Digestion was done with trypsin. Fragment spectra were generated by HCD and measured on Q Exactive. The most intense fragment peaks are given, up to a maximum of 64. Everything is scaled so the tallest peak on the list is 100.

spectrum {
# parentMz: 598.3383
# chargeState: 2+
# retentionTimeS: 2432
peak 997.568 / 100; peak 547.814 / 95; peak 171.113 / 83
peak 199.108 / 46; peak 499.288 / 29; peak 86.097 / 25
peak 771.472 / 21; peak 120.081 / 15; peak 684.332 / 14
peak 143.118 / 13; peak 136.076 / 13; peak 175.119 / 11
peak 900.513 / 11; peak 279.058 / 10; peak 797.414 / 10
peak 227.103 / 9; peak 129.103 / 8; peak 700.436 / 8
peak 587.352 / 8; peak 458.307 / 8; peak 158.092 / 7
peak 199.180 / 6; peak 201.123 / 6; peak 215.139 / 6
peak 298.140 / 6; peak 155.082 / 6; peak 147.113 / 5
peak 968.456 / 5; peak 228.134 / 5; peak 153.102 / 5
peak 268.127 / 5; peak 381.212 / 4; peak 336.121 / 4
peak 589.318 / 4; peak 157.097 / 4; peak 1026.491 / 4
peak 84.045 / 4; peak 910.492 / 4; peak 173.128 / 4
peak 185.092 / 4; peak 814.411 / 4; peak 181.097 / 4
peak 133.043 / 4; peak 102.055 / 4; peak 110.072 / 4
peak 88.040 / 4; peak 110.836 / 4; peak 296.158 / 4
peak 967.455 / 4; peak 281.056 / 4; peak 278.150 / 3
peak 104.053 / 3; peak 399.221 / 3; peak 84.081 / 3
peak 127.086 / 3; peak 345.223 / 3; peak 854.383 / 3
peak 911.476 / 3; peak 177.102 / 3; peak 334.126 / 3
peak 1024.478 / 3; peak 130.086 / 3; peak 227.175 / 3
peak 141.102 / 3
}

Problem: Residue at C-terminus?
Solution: It is arginine (R).

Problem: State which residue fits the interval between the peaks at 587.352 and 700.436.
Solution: The residue mass of leucine or isoleucine (L/I) is 113.084, which matches the gap of 113.084.

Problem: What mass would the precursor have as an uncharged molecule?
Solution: In daltons, 1194.662, from (m/z − 1.00728) × 2.

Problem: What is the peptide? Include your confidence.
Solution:
1. TPPEAIELVAR, 0.99

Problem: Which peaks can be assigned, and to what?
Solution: 84.045 -> Imm-E-H2O; 86.097 -> Imm-L/I; 102.055 -> Imm-E; 158.092 -> y1-NH3; 171.113 -> a2; 175.119 -> y1; 181.097 -> b2-H2O; 199.108 -> b2; 227.103 -> internal PE; 278.150 -> b3-H2O; 296.158 -> b3; 298.140 -> internal PEA; 345.223 -> y3; 458.307 -> y4; 499.288 -> y9^2; 547.814 -> y10^2; 587.352 -> y5; 700.436 -> y6; 771.472 -> y7; 900.513 -> y8; 997.568 -> y9

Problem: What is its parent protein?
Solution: Protein kinase domain-containing protein (PSYICH_LOCUS1339, A0A9P0G764), residues 309 to 319.

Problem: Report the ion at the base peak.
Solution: m/z 997.568 is labelled y9, which refers to the last 9 residues (PEAIELVAR), charge 1+.

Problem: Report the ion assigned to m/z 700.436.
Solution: m/z 700.436 = y6; the last 6 residues (IELVAR), charge 1+.